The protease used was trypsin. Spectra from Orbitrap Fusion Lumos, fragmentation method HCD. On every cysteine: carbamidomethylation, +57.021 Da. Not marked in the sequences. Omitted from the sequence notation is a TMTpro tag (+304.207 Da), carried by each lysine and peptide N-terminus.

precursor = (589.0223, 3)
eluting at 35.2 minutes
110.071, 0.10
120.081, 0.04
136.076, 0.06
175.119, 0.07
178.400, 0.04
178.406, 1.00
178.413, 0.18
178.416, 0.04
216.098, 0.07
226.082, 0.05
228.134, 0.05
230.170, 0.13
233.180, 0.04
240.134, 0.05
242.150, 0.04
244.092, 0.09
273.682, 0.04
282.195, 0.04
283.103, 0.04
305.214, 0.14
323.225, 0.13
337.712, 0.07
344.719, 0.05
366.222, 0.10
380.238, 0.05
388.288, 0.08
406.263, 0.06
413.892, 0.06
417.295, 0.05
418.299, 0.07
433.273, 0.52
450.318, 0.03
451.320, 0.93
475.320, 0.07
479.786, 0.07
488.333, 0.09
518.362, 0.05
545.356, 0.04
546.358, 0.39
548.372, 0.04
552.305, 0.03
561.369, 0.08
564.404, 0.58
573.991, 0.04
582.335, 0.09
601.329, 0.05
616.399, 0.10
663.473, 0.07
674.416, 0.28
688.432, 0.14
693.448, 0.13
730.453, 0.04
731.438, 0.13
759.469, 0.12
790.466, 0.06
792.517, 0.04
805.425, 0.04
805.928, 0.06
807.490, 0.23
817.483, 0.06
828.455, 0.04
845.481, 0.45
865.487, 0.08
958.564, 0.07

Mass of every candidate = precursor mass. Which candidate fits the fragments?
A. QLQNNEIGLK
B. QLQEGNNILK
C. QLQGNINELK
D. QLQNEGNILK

C.

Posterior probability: 0.99
Peak identities:
216.10 internal-NE-28
226.08 internal-NE-18
228.13 internal-NI
242.15 internal-LQ
244.09 internal-NE
305.21 whole tag
433.27 b1
451.32 y1
518.36 a2
546.36 b2
564.40 y2
674.42 b3
693.45 y3
731.44 b4
790.47 y4-17
807.49 y4
817.48 a5
828.46 b5-17
845.48 b5
958.56 b6